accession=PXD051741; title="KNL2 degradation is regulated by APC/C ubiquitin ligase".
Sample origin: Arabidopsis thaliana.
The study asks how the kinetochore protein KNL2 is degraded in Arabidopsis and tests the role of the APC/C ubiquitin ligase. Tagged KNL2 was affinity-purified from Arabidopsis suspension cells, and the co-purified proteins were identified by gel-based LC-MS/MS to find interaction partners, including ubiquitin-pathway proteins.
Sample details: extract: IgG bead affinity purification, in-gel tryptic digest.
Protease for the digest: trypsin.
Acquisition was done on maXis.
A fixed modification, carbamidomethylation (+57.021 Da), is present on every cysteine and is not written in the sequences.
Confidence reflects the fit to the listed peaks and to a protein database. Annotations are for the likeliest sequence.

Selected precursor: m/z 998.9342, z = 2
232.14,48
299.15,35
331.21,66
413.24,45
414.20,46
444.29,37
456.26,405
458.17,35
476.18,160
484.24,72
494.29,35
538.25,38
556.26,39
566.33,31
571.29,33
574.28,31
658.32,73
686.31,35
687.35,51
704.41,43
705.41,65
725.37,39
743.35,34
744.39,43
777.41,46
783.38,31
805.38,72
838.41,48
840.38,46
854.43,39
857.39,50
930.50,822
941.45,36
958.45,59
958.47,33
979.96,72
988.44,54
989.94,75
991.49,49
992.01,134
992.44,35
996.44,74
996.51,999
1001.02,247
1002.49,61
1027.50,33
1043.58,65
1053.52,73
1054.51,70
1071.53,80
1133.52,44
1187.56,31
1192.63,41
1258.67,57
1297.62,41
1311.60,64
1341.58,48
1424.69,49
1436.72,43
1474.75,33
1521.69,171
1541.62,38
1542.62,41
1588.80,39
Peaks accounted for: {"456.26": "y4", "571.29": "y5 +D", "658.32": "y6 +S", "805.38": "y7 +F", "1521.69": "y13", "476.18": "b5", "1541.62": "b14", "458.17": "b5-H2O", "989.94": "parent-H2O 2+", "1542.62": "b14 isotope"}
ID: AGMDTPVDEEFFSDPPSR
Confidence: 90%
Alternatives: none found
Theoretical neutral mass: 1995.8520 Da; Measured neutral mass: 1995.854 Da